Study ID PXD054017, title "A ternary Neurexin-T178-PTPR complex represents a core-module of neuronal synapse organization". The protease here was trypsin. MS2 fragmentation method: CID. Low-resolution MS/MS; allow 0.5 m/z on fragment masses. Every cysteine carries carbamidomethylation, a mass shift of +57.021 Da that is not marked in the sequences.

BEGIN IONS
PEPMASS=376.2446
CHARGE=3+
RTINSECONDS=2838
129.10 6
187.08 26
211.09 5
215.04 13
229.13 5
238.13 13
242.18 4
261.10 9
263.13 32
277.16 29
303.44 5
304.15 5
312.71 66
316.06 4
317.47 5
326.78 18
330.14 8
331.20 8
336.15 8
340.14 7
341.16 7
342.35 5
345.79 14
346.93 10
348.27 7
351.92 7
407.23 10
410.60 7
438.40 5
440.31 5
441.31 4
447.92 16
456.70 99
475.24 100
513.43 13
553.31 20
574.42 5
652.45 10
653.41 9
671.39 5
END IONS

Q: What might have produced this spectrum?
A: TLKLPVTINK
Assignment confidence: very high

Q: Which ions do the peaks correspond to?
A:
y1-H2O: 129.10
a2: 187.08
b2: 215.04
y4++: 238.13
y2: 261.10
b5++: 277.16
b6++: 326.78
y6++: 336.15
y8-H2O++: 447.92
y8++: 456.70
y4: 475.24
y9++: 513.43
b5: 553.31
y5: 574.42
b6: 652.45
y6: 671.39

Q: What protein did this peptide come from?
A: AP-2 complex subunit alpha-1 (Ap2a1, P17426, Mus musculus), residues 854 to 863 (shared; other genes: 1).

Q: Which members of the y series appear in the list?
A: y2, y4, y5, y6, y8 and y9.

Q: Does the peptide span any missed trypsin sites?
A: After K3; 1 in total.

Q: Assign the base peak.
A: What appears at m/z 475.24 is y4, namely the last 4 residues (TINK), charge 1+.